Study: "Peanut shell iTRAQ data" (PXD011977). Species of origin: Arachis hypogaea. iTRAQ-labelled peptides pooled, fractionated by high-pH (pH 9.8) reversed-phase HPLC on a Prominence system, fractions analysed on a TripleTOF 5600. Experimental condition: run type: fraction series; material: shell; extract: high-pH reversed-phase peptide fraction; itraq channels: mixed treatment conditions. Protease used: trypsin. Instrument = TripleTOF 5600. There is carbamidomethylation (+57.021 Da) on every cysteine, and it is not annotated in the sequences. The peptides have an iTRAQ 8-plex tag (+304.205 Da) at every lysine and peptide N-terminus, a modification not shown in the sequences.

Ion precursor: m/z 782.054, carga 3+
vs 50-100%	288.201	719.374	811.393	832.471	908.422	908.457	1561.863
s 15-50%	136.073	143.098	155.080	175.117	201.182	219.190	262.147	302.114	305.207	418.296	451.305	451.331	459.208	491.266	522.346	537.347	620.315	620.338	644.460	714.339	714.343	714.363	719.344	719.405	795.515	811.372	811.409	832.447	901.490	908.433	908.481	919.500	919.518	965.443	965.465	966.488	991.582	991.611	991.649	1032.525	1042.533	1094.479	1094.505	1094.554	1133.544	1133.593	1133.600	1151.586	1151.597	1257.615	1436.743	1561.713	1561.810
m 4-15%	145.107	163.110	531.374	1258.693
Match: GEEVISMTVEGPPPPEESR (almost certain, 99%)
Modified residues: only the fixed ones
Matched intensity: 32%
Bonds covered: 12 of 18
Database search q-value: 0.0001
Precursor neutral mass: 2343.140 Da
Stretches of unproven order: G1-E3, M7-T8, P14-E17
Identified fragments: {"y1": 175.117, "y2": 262.147, "b3": 620.315, "y6": 714.343, "b4": 719.374, "y7": 811.393, "b5": 832.471, "b6-H2O": 901.490, "y8": 908.457, "b6": 919.500, "y9": 965.465, "b7-H2O": 1032.525, "y10": 1094.505, "b8-H2O": 1133.593, "b8": 1151.597, "b11": 1436.743}